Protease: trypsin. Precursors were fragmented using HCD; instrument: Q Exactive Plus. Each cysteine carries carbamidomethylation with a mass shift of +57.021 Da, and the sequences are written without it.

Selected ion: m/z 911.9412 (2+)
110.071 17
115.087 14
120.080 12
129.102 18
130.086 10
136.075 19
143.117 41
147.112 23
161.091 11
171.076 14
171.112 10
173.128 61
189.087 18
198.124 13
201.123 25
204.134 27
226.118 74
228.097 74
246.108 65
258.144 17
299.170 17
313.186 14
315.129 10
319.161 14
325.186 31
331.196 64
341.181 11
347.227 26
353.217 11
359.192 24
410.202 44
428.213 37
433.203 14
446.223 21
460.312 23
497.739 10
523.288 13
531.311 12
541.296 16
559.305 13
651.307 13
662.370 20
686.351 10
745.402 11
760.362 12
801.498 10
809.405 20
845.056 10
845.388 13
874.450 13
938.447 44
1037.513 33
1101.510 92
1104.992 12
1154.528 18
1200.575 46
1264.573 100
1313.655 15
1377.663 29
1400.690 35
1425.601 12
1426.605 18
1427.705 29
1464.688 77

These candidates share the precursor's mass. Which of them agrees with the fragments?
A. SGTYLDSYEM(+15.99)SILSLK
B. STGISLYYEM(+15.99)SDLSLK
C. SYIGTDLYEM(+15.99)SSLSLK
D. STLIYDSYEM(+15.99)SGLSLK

The answer is B, STGISLYYEM(+15.99)SDLSLK. For the b and y ions, the match counts are 5 for A, 15 for B, 4 for C and 4 for D.

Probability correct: 99%
Marked peaks: 129.102 y1-18, 130.086 y1-17, 136.075 imm(Y), 143.117 GI-28 internal, 147.112 y1, 161.091 a2, 171.076 b2-18, 171.112 GI internal, 173.128 IS-28 internal, 189.087 b2, 201.123 IS internal, 228.097 b3-18, 246.108 b3, 258.144 GIS internal, 331.196 a4, 341.181 b4-18, 347.227 y3, 359.192 b4, 428.213 b5-18, 446.223 b5, 460.312 y4, 531.311 a6, 541.296 b6-18, 559.305 b6, 662.370 y6, 745.402 y7-64, 809.405 y7, 874.450 y8-64, 938.447 y8, 1037.513 y9-64, 1101.510 y9, 1200.575 y10-64, 1264.573 y10, 1313.655 y11-64, 1377.663 y11, 1400.690 y12-64, 1464.688 y12